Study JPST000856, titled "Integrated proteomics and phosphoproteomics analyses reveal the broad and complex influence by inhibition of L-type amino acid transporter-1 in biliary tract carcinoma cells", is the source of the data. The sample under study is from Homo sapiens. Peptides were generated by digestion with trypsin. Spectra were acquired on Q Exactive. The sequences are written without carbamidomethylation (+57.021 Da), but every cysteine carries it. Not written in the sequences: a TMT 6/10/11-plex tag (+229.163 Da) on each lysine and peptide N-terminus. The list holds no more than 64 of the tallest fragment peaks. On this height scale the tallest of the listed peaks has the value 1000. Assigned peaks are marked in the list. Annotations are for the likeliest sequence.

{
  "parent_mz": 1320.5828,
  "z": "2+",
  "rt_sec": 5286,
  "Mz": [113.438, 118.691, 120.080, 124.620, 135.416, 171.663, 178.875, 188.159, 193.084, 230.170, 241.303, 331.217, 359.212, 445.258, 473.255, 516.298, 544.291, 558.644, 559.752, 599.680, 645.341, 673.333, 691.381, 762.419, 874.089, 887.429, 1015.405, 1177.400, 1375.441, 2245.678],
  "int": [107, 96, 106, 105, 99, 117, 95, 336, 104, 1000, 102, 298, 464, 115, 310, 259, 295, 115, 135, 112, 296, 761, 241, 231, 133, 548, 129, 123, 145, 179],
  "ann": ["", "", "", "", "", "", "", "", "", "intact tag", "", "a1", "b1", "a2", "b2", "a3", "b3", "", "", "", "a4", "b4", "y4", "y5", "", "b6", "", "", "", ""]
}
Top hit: ENAEVDGDDDAEEMEAKAED
Confidence in the match: strong
Other possibilities: none found
Chemical formula: C100[13C]8H168N24[15N]2O48S; Error: +2.9 ppm; Intensity explained: 67%; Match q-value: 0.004; Observed mass: 2639.151 Da; Residues the ladder does not order: V5-D6, G7-E15, K17-D20